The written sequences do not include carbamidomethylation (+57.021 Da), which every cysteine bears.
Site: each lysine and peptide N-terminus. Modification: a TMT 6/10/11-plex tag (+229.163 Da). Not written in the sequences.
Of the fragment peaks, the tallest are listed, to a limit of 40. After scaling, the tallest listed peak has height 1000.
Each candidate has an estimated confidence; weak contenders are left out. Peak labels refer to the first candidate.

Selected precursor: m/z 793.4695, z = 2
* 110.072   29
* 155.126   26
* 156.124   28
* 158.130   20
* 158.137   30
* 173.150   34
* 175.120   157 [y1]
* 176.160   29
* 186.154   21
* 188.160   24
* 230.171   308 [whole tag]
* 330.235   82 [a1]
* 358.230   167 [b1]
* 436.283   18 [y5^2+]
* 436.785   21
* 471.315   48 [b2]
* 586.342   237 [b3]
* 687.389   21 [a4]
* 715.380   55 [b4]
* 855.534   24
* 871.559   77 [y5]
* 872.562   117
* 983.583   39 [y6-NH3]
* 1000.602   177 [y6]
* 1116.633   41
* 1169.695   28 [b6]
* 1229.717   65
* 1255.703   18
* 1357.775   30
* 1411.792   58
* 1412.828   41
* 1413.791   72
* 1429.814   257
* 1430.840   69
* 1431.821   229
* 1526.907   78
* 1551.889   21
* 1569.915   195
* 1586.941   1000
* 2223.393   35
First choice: QLDEPKLER
How sure: 0.99
Precursor error: +0.2 ppm
Intensity explained: 35%
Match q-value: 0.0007
Protein match: Eukaryotic translation initiation factor 4B (EIF4B, P23588)
Position in protein: 390-398
Taxon: Homo sapiens
Neutral mass: 1584.924 Da

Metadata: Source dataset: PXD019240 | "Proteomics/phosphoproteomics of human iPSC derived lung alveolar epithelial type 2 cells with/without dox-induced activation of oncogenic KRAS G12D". The sample originates from Homo sapiens. Sample details: strain: iPSC line with NKX2-1 GFP and SFTPC tdTomato reporters; material: iPSC-derived alveolar epithelial type 2 cells; genotype: doxycycline-inducible KRAS G12D in AAVS1; extract: whole proteome; tmt mix: doxycycline vs vehicle. Protease used: trypsin. The measurements were made on Q Exactive HF-X. Multiply charged fragments may be listed at their singly charged m/z, since the data were charge-deconvoluted.